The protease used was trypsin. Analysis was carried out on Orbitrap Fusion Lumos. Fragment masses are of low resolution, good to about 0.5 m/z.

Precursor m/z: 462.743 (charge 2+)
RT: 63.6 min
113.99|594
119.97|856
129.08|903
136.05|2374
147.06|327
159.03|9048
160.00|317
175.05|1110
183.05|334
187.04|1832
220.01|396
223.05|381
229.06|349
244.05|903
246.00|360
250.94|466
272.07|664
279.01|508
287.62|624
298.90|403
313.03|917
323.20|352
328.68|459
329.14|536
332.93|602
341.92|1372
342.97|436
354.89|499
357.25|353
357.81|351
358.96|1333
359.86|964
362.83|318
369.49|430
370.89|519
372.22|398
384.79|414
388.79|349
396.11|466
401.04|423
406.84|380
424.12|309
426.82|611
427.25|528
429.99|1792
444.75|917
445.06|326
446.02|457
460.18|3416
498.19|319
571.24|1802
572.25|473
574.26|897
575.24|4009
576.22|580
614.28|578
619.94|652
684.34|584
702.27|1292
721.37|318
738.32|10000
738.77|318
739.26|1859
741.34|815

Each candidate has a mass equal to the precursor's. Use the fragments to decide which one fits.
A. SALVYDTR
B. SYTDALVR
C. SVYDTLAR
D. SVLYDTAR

SVYDTLAR (C). Compare the matched b and y ions: 4 for A, 3 for B, 8 for C and 6 for D.

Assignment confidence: very high, 99%
What each peak is: imm(Y) 136.05 | a(2) 159.03 | y(1) 175.05 | b(2) 187.04 | y(2)-NH3 229.06 | y(2) 246.00 | y(4) 460.18 | y(5) 575.24 | y(5) 13C 576.22 | y(6)-NH3 721.37 | y(6) 738.32